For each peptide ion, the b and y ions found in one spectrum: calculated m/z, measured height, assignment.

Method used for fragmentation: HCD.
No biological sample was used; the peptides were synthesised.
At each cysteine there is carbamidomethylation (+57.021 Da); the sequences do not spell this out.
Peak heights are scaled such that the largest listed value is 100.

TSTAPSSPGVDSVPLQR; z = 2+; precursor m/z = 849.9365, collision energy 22
669.854  100 "y13++"
1067.584  46 "y10"
1338.701  46 "y13"
513.314  44 "y4"
705.373  18 "y14++"
361.172  16 "b4"
632.289  14 "b7"
1186.559  14 "b13"
755.897  10 "y15++"
814.442  9 "y7"
1154.616  6 "y11"
290.135  5 "b3"
699.415  5 "y6"
885.431  4 "b10"
1241.648  4 "y12"
175.119  3 "y1"
534.296  3 "y10++"
545.257  3 "b6"
189.087  2 "b2"
458.225  2 "b5"
577.812  2 "y11++"
612.383  2 "y5"
970.532  2 "y9"
1000.458  2 "b11"
303.178  1 "y2"
799.413  1 "y16++"
1409.738  1 "y14"
1524.754  1 "b16"

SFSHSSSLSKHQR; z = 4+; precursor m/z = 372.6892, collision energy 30
440.236  100 "y3"
515.275  68 "y9++"
389.539  51 "y10+++"
418.550  47 "y11+++"
220.622  45 "y3++"
655.363  45 "y5"
303.178  30 "y2"
568.331  26 "y4"
175.119  20 "y1"
471.759  20 "y8++"
328.185  18 "y5++"
428.243  16 "y7++"
384.727  13 "y6++"
583.805  11 "y10++"
235.108  10 "b2"
467.573  8 "y12+++"
627.321  8 "y11++"
284.669  7 "y4++"
768.448  7 "y6"
855.480  7 "y7"
942.512  7 "y8"
1029.544  6 "y9"
459.199  2 "b4"
633.263  2 "b6"

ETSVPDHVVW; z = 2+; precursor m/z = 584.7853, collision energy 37
205.097  100 "y1"
752.373  64 "y6"
231.098  24 "b2"
540.293  21 "y4"
304.166  17 "y2"
318.130  16 "b3"
766.337  15 "b7"
964.473  13 "b9"
865.405  10 "b8"
851.441  7 "y7"
938.473  7 "y8"
376.690  6 "y6++"
417.198  5 "b4"

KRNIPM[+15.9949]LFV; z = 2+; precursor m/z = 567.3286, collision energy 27
508.789  100 "b8++"
435.255  57 "b7++"
512.330  28 "b4"
265.155  24 "y2"
869.503  24 "b7"
622.327  16 "y5"
756.419  15 "b6"
378.713  14 "b6++"
378.239  3 "y3"
1016.571  3 "b8"
118.086  2 "y1"
609.383  2 "b5"
1005.555  2 "y8"
399.246  1 "b3"

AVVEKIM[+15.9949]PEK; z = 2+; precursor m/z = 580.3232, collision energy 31
495.270  100 "y8++"
989.534  80 "y8"
171.113  79 "b2"
890.465  66 "y7"
373.208  52 "y3"
761.423  44 "y6"
633.328  36 "y5"
270.181  27 "b3"
544.805  24 "y9++"
520.244  22 "y4"
147.113  21 "y1"
787.438  20 "b7"
445.736  13 "y7++"
640.403  13 "b6"
399.224  11 "b4"
381.215  9 "y6++"
1013.534  7 "b9"
527.319  5 "b5"
276.155  4 "y2"